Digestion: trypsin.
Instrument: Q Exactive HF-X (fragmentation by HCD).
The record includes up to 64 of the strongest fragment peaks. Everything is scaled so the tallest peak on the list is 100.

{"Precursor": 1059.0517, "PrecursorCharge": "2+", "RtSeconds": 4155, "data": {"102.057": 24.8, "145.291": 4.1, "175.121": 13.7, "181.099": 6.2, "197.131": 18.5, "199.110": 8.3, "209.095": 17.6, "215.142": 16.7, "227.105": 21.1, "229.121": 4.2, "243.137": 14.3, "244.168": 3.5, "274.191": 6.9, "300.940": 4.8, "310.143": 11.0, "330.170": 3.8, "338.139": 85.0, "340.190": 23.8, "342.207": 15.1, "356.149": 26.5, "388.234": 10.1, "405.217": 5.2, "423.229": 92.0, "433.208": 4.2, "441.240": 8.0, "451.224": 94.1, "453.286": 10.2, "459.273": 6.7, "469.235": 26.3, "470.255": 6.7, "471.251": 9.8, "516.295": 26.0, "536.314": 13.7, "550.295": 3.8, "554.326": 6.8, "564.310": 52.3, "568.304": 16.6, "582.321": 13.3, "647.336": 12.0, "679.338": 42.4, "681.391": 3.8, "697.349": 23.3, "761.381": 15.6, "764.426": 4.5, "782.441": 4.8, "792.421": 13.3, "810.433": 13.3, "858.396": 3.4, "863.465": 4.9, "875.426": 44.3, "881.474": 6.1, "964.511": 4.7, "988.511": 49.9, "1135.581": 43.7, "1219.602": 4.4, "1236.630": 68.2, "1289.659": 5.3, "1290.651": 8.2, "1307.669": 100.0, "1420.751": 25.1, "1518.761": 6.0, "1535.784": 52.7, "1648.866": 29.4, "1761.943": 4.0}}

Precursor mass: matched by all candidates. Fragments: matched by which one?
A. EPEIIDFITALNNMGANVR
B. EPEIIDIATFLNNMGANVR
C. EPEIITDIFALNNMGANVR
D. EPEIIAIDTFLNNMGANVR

Which one? B, EPEIIDIATFLNNMGANVR.

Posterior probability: 0.99
Labelled peaks:
ion	m/z
y12	1307.669
b4-H2O	451.224
b3-H2O	338.139
y11	1236.630
y14	1535.784
b5-H2O	564.310
y9	988.511
y8	875.426
y10	1135.581
b6-H2O	679.338
y15	1648.866
b3	356.149
b4	469.235
y5	516.295
y13	1420.751
a1	102.057
PEI internal	340.190
b6	697.349
b2	227.105
b2-H2O	209.095
EI-CO internal	215.142
PEIID internal	568.304
y7	761.381
IID internal	342.207
EI internal	243.137
y1	175.121
b7	810.433
b7-H2O	792.421
b5	582.321
y6	647.336
y3	388.234
EIID internal	471.251
a2	199.110
y12-NH3	1290.651
a4	441.240
y2	274.191
a5	554.326
y4	459.273
b8	881.474
y14-NH3	1518.761
y12-H2O	1289.659
b8-H2O	863.465
a7	782.441
b9-H2O	964.511
y11-NH3	1219.602
ID internal	229.121
y16	1761.943
PEIIDI internal	681.391
y8-NH3	858.396